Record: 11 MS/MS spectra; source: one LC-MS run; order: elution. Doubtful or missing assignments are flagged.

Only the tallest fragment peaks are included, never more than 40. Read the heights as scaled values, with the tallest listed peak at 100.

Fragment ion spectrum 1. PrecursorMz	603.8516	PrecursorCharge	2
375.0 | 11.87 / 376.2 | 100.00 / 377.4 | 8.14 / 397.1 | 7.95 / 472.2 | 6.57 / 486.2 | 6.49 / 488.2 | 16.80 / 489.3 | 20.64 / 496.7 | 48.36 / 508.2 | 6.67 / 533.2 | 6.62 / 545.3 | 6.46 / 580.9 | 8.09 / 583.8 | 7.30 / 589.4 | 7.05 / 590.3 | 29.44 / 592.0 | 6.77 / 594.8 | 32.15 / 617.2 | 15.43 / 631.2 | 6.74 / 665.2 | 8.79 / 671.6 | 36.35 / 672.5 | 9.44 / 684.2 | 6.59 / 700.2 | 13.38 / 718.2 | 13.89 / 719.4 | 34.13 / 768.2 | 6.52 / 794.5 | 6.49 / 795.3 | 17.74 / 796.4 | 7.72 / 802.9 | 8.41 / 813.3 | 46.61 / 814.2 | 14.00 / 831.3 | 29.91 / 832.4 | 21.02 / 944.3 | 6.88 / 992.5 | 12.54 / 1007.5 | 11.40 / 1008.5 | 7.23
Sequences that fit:
#1 TIC(cam)IETIK(tmt): very strong
Annotated peaks: 376.2 y1+; 496.7 y6++; 813.3 b7-H2O+; 719.4 y4+; 594.8 p-H2O++; 831.3 b7+; 590.3 y3+; 489.3 y2+; 488.2 b4+; 617.2 b5+; 814.2 b7-H2O+ iso1; 718.2 b6+; 700.2 b6-H2O+; 992.5 y6+; 375.0 b3+; 377.4 y1+ iso1; 472.2 y2-NH3+

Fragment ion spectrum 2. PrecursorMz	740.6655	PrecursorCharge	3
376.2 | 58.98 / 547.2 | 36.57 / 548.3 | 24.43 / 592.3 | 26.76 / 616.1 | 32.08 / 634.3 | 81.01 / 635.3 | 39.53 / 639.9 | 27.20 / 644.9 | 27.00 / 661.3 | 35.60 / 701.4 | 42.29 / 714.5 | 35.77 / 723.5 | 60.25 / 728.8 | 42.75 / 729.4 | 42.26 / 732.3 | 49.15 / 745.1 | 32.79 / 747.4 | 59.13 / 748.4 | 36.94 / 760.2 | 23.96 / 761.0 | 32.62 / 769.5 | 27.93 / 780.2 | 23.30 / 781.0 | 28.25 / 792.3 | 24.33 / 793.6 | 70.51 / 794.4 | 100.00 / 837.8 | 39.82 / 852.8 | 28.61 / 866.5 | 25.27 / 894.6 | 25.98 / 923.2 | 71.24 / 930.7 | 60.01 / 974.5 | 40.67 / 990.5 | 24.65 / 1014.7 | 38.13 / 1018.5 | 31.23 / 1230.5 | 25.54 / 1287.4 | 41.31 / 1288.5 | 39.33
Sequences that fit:
#1 (tmt)-N(deam)GFDQC(cam)DYGWLSDASVR: moderate
#2 (tmt)-NGFDQ(deam)C(cam)DYGWLSDASVR: very weak
The peaks do not settle the modification site.
Annotated peaks under the best match: 634.3 y6+; 793.6 b11++; 930.7 b14++; 747.4 y7+; 1287.4 b9+; 837.8 b12++; 635.3 y6+ iso1; 1288.5 b9+ iso1; 1014.7 b16-H2O++; 748.4 y7+ iso1; 547.2 y5+; 616.1 b8++; 894.6 b13++; 1230.5 b8+; 990.5 y9+; 792.3 b5+

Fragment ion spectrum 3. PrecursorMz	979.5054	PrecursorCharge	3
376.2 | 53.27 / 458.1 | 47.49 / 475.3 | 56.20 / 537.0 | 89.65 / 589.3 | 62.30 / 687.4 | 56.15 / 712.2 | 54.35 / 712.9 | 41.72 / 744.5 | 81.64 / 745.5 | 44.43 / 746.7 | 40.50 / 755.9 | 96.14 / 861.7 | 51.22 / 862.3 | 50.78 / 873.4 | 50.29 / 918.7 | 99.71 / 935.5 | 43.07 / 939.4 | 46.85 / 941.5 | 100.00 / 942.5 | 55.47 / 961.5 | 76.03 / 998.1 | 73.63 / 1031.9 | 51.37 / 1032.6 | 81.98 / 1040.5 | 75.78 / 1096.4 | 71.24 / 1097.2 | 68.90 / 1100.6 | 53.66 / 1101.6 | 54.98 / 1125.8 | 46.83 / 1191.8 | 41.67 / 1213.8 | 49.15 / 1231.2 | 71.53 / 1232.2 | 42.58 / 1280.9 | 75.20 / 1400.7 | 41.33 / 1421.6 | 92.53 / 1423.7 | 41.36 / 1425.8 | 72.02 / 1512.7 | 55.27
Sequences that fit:
#1 (tmt)-VEAPSLDVHMDSPDINIEGPDVK(tmt) at M+1: moderate
Annotated peaks: 941.5 b7+; 918.7 b15++; 755.9 b12++; 744.5 y5+; 1040.5 b8+; 1280.9 b22++; 998.1 y16++; 1425.8 y11+; 1231.2 b21++; 1096.4 b18++; 589.3 b9++; 475.3 y2+; 687.4 y4+; 942.5 b7+ iso1; 1512.7 y12+; 712.2 b11++; 1100.6 y8+; 376.2 y1+; 1031.9 b17++; 861.7 b14++; 873.4 y6+; 1213.8 y9+; 745.5 y5+ iso1; 1423.7 b11+

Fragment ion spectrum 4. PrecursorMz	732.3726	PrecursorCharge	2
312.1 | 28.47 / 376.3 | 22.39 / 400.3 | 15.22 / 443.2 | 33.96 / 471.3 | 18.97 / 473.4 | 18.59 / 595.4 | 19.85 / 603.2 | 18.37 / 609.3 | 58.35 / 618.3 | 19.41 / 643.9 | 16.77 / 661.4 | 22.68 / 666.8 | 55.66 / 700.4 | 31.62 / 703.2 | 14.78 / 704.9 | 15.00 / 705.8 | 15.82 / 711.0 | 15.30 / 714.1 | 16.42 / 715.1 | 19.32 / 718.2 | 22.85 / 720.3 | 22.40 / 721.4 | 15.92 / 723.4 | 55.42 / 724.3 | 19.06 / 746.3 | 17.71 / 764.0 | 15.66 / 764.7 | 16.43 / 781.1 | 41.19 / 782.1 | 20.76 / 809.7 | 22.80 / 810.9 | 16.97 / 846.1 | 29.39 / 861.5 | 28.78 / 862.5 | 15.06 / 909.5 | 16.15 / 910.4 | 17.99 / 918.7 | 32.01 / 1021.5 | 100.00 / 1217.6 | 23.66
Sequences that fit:
#1 (tmt)-AVAFQDC(cam)PVDL: very strong
Termini: one end was not made by the enzyme
Annotated peaks: 1021.5 b7+; 723.4 p-H2O++; 443.2 y4+; 861.5 b6+; 1217.6 b9+; 718.2 y6+; 618.3 b4+; 471.3 b3+; 603.2 y5+; 746.3 b5+; 400.3 b2+; 862.5 b6+ iso1

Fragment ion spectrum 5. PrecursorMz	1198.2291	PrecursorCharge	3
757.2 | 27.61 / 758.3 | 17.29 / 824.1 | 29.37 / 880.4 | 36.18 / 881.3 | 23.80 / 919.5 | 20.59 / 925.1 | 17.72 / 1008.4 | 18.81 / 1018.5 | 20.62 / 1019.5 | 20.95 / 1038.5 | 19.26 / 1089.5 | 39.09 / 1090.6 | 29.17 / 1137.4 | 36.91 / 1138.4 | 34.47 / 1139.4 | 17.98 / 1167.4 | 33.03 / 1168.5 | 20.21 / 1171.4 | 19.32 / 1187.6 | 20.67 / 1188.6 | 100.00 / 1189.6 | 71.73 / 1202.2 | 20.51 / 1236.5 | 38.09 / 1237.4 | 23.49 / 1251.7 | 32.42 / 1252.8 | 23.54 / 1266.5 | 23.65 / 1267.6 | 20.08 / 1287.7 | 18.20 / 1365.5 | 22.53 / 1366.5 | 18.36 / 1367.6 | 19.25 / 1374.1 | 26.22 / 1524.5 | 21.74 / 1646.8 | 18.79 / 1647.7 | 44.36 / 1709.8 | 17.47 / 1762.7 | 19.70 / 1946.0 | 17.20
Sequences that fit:
#1 (tmt)-VSGISMDVAVPEETGQDPALEVEQCSCPPGYR: weak
Annotated peaks: 1188.6 b10+; 1189.6 b10+ iso1; 1089.5 b9+; 1090.6 b9+ iso1; 1018.5 b8+; 919.5 b7+; 1367.6 y12+; 1709.8 b31++

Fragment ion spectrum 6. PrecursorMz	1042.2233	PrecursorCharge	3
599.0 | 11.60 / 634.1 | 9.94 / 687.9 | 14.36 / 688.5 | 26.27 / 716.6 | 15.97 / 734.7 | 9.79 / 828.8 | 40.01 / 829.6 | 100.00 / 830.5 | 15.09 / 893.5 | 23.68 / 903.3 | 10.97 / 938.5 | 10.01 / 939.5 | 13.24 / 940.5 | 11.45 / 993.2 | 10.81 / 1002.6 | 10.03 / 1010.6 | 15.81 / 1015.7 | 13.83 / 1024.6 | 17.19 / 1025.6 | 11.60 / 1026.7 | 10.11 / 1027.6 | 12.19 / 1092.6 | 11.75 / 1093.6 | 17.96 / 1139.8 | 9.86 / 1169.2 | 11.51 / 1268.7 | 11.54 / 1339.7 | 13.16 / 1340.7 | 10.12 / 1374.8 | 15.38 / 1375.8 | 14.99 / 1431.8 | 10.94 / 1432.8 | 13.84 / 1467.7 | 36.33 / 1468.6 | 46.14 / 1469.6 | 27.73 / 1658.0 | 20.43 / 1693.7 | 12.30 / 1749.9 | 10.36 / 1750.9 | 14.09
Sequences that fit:
#1 (tmt)-EQEPAQLN(deam)GAAEPGAGPPQLPEALLLQR: moderate
#2 (tmt)-EQEPAQ(deam)LNGAAEPGAGPPQLPEALLLQR: very weak
#3 (tmt)-EQ(deam)EPAQLNGAAEPGAGPPQLPEALLLQR: very weak
The peaks do not settle the modification site.
Annotated peaks under the best match: 1468.6 b12+; 828.8 y16++; 1469.6 b12+ iso1; 893.5 y17++; 1093.6 b20++; 716.6 y13++; 1374.8 y12+; 1375.8 y12+ iso1; 687.9 y12++; 1750.9 b16+; 939.5 y8+; 1339.7 b11+; 1693.7 b15+; 1268.7 b10+; 1431.8 y13+; 993.2 y20++; 1340.7 b11+ iso1

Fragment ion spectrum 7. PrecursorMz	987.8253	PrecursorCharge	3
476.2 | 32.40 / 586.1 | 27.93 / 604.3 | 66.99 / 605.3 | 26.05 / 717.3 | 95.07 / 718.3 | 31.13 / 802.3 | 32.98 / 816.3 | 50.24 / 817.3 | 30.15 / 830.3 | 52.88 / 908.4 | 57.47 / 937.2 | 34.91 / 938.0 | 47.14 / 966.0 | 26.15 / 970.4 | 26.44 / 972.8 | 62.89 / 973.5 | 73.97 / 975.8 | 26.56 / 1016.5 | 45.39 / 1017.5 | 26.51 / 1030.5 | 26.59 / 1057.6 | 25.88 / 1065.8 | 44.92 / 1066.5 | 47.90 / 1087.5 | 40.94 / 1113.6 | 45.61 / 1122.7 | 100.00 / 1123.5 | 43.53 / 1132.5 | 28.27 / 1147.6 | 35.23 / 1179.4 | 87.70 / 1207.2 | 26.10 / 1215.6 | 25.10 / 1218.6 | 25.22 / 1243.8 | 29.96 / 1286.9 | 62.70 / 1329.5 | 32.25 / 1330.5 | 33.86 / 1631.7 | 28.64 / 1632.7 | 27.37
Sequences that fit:
#1 (tmt)-LQMEAGLC(cam)EEQLNQADALLQSDVR at M+1: moderate
#2 (tmt)-LQMEAGLC(cam)EEQLN(deam)QADALLQSDVR: very weak
#3 (tmt)-LQMEAGLC(cam)EEQ(deam)LNQADALLQSDVR: very weak
Annotated peaks under the best match: 1122.7 b18++; 717.3 y6+; 1179.4 b19++; 604.3 y5+; 972.8 b15++; 1286.9 b21++; 830.3 y7+; 816.3 b12++; 1113.6 b18-H2O++; 1016.5 y9+; 1065.8 b17++; 1087.5 y10+; 937.2 b14++; 1330.5 y12+ iso1; 802.3 b5+; 476.2 y4+; 1329.5 y12+; 718.3 y6+ iso1; 1631.7 b12+; 1132.5 b8+; 1632.7 b12+ iso1; 1030.5 b16++; 1017.5 y9+ iso1; 605.3 y5+ iso1; 1215.6 y11+

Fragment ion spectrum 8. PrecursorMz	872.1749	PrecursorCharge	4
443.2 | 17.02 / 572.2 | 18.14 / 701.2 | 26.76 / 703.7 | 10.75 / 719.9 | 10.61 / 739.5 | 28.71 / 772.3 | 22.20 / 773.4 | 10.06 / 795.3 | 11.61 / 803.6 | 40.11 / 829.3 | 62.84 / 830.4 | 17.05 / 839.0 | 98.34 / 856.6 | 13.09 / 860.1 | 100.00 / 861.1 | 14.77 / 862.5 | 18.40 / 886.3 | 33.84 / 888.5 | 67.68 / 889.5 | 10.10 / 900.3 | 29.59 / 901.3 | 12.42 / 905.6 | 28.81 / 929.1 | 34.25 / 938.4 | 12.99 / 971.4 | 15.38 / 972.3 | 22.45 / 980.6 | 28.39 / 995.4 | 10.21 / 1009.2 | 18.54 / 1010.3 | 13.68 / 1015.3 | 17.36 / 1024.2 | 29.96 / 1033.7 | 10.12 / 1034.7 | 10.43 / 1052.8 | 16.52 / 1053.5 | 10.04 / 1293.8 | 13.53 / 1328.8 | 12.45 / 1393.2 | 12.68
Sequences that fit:
#1 (tmt)-DSLGDFIEHYAQLGPSSPEQLAAGAEEGGGPR at M+1: strong
Annotated peaks: 860.1 b13++; 888.5 b14++; 829.3 y9+; 803.6 b12++; 1024.2 b17++; 900.3 y10+; 739.5 b11++; 980.6 b16++; 701.2 y7+; 772.3 y8+; 572.2 y6+; 830.4 y9+ iso1; 443.2 y5+; 971.4 y11+; 1328.8 b23++; 901.3 y10+ iso1; 719.9 y15++; 995.4 y21-H2O++; 773.4 y8+ iso1

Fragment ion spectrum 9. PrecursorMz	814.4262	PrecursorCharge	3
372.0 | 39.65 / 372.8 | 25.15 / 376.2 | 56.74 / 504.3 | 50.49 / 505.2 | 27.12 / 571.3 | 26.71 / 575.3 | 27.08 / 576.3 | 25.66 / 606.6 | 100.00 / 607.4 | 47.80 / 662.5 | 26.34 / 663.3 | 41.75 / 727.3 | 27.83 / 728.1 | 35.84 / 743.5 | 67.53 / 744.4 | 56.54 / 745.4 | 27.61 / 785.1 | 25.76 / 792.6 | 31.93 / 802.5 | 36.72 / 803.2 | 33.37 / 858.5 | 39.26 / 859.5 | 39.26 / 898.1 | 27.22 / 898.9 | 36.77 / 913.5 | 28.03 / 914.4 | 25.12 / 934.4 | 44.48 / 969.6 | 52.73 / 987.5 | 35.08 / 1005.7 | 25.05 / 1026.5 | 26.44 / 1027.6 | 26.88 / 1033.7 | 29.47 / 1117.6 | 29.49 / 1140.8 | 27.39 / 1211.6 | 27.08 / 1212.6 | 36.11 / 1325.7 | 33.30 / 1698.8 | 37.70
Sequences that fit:
#1 (tmt)-YYDEIIN(deam)ALEEDPAAQK(tmt): moderate
Annotated peaks: 606.6 b8++ or y9-H2O++; 743.5 y5+; 376.2 y1+; 969.6 b15++; 504.3 y2+; 934.4 b14++; 663.3 b9++; 858.5 y6+; 1698.8 b12+; 898.9 b13++; 1212.6 b8+; 728.1 b10++; 987.5 y7+; 1325.7 b9+; 792.6 b11++; 1033.7 b16++; 913.5 b5+; 575.3 y3+; 1211.6 y9-H2O+; 571.3 b7++; 1026.5 b6+

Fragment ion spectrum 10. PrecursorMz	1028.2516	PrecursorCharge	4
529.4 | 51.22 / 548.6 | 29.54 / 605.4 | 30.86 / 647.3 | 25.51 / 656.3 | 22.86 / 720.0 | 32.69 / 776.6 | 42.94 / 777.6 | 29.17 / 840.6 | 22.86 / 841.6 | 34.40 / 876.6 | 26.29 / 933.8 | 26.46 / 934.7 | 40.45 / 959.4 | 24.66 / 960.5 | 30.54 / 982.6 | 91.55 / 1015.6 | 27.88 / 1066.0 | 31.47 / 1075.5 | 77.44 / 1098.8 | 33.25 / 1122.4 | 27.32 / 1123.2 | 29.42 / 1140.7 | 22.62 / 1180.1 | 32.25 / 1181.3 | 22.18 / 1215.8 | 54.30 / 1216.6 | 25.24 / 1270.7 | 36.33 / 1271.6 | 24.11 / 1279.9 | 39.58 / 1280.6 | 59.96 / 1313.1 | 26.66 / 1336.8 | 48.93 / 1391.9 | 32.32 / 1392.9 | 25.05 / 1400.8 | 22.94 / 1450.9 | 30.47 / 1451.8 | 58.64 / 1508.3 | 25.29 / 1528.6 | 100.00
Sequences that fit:
#1 (tmt)-EIGEATEHLTQLEADLTDVQDEN(deam)FNANHALSGLER: very weak
#2 (tmt)-EIGEATEHLTQLEADLTDVQ(deam)DENFNANHALSGLER: very weak
#3 (tmt)-EIGEATEHLTQLEADLTDVQDENFN(deam)ANHALSGLER: very weak
#4 (tmt)-EIGEATEHLTQLEADLTDVQDENFNAN(deam)HALSGLER: very weak
The peaks do not settle the modification site.
Annotated peaks under the best match: 1215.8 y22++; 529.4 b3+; 1336.8 y24++; 776.6 b12++; 1279.9 y23++; 1098.8 b18++; 720.0 b11++; 1391.9 b23++; 1180.1 y21++; 1066.0 y19++; 605.4 b9++; 548.6 b8++; 1015.6 y18++; 1313.1 b34+++; 876.6 b14++; 959.4 b7+; 1400.8 y25++; 656.3 y6-H2O+ or b10++

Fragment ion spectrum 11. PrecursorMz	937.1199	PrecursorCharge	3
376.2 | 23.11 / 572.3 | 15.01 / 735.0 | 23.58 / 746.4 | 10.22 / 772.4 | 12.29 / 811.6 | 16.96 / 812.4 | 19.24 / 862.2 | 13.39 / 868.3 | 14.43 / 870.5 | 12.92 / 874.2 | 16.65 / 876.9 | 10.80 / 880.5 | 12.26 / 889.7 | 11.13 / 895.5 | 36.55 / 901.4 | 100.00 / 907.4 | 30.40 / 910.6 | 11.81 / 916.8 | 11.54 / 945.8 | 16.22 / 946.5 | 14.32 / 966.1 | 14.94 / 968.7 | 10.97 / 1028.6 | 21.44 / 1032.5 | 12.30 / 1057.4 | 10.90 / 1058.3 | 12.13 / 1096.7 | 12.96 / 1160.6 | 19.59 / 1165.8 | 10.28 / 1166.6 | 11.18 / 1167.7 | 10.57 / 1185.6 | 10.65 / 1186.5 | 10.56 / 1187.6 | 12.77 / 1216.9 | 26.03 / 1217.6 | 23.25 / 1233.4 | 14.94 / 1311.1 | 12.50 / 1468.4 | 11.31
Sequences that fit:
#1 (tmt)-TLQPSNPADSNNPETLFQ(deam)FSDSVA: very weak
#2 (tmt)-TLQPSNPADSNNPETLFQFSDSVA at M+1: very weak
#3 (tmt)-TLQPSNPADSNN(deam)PETLFQFSDSVA: very weak
#4 (tmt)-TLQPSNPADSN(deam)NPETLFQFSDSVA: very weak
Either deamidation, or the instrument picked a heavier isotope.
Annotated peaks under the best match: 901.4 y8+; 735.0 b12++; 1028.6 b17++; 572.3 b3+; 870.5 b6+; 1311.1 b22++; 1166.6 b19++; 889.7 b15-H2O++

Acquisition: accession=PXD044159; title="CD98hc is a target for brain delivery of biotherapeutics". Origin (species): Homo sapiens. Digested with trypsin. The mass spectrometer used was Orbitrap Fusion, with CID as the fragmentation method. Fragment m/z values are accurate only to about 0.5.